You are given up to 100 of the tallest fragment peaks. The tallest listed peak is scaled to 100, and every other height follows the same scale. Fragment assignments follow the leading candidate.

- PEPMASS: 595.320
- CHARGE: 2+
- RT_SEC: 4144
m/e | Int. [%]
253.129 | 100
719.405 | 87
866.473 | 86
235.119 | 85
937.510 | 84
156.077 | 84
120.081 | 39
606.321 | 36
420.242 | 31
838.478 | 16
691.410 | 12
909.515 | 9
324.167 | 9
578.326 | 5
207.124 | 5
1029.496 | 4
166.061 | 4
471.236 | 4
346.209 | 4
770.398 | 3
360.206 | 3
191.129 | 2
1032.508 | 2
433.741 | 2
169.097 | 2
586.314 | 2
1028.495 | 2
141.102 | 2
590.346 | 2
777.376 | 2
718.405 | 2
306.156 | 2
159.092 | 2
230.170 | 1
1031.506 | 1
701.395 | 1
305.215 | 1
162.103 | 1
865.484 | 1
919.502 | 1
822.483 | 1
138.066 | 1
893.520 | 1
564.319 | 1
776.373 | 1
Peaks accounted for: 156.077: y1 +H, 253.129: y2 +P, 324.167: y3 +A, 471.236: y4 +F, 770.398: y6 +WL, 420.242: b1 +(tmtpro)-D, 606.321: b2 +W, 719.405: b3 +L, 866.473: b4 +F, 937.510: b5 +A, 138.066: y1-H2O, 235.119: y2-H2O, 306.156: y3-H2O, 701.395: b3-H2O, 919.502: b5-H2O, 578.326: a2, 691.410: a3, 838.478: a4, 909.515: a5, 586.314: prec-H2O 2+, 141.102: internal-AP-CO, 169.097: internal-AP, 120.081: imm(F), 159.092: imm(W), 305.215: whole tag
Top hit: (tmtpro)-DWLFAPH (confidence 0.99)
PTMs: a TMTpro tag on the N-terminus
Chemical formula: C52[13C]7H81N11[15N]2O13
Theoretical neutral mass: 1188.6252 Da
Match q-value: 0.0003
Source protein: 26S proteasome non-ATPase regulatory subunit 6 (Psmd6, Q99JI4)
Taxon: Mus musculus
Measured neutral mass: 1188.625 Da

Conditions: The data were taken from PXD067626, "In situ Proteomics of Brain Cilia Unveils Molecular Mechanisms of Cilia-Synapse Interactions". The analysed material came from Mus musculus. Recorded for this sample: extract: streptavidin-enriched biotinylated proteins; fraction: fraction 7. Enzyme used for proteolysis: trypsin. Fragmentation = HCD.